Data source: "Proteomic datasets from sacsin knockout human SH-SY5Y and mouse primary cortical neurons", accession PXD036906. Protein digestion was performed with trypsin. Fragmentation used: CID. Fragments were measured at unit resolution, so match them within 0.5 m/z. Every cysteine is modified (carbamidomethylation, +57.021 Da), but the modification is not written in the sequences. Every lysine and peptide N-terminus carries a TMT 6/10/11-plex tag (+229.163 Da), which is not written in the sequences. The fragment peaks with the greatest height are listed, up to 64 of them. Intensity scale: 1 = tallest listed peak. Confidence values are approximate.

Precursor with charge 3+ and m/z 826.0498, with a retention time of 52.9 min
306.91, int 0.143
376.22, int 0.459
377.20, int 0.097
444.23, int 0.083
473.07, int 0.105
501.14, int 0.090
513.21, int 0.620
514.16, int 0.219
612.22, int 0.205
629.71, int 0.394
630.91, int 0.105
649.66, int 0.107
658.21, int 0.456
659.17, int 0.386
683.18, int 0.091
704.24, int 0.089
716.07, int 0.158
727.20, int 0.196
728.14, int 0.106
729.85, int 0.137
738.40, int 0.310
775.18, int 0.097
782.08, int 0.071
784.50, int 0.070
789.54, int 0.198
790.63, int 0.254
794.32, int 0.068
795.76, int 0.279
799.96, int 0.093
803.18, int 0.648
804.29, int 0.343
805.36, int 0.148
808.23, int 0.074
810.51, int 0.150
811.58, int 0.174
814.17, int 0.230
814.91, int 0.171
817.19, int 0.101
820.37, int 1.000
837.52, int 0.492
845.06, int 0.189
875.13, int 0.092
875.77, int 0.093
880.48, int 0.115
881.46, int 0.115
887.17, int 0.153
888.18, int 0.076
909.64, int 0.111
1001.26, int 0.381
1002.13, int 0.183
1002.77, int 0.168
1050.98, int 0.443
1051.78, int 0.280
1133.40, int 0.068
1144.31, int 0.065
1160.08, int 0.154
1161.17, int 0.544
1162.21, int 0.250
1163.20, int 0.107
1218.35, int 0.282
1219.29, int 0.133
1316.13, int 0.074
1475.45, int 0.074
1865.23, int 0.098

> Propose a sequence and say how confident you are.
1. GWWGSPTCGPCNCDVHK, probability 99%

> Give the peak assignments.
y1 376.22
y1 M+1 377.20
y5++ 444.23
b2 473.07
y6++ or b7++ 501.14
y2 513.21
y2 M+1 514.16
y3 612.22
y8++ 629.71
y9++ or b10++ 658.21
b4 716.07
y4 727.20
y4 M+1 728.14
y10++ or b11++ 738.40
a5 775.18
b12++ 795.76
b5 803.18
b5 M+1 804.29
y12++ 837.52
b13++ 875.77
y5 887.17
y5 M+1 888.18
y14++ 909.64
y6 or b7 1001.26
y15++ 1002.77
b16++ 1050.98
a8 1133.40
y7-NH3 1144.31
y7 or b8 1161.17
b9 1218.35
b9 M+1 1219.29